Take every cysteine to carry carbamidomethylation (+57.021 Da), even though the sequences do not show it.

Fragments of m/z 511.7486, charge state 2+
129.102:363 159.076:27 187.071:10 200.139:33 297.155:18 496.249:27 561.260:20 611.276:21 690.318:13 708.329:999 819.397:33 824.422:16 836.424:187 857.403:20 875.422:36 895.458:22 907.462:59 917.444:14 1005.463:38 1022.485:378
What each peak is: 496.25 y4 | 611.28 y5 +D | 708.33 y6 +P | 836.42 y7 +K | 907.46 y8 +A | 187.07 b2 +DA | 857.40 b8 | 690.32 y6-H2O | 819.40 y7-NH3 | 297.16 b3-H2O | 159.08 a2 | 1022.49 parent | 200.14 int(AK)
Putative peptide: DAKPDRSSF [99%]
Modified residues: none
Formula: C43H67N13O16
Calculated monoisotopic mass: 1021.4829 Da
Backbone bonds with an ion: 6 of 8
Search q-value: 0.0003
Protein match: Caspase-7 (CASP7, P55210)
Residues: 23-31
Observed mass: 1021.483 Da

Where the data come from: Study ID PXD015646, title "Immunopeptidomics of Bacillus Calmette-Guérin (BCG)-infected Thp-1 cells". Conditions of this sample: organism: Homo sapiens infected with Mycobacterium bovis BCG; strain: THP-1; material: macrophage-like cells (PMA-differentiated); treatment: infection with BCG-GFP; extract: HLA class I-bound peptides (W6/32 immunoprecipitation); fraction: pooled odd HPLC fractions. Which protease was used? None; the peptides were measured undigested. The data come from Orbitrap Fusion Lumos.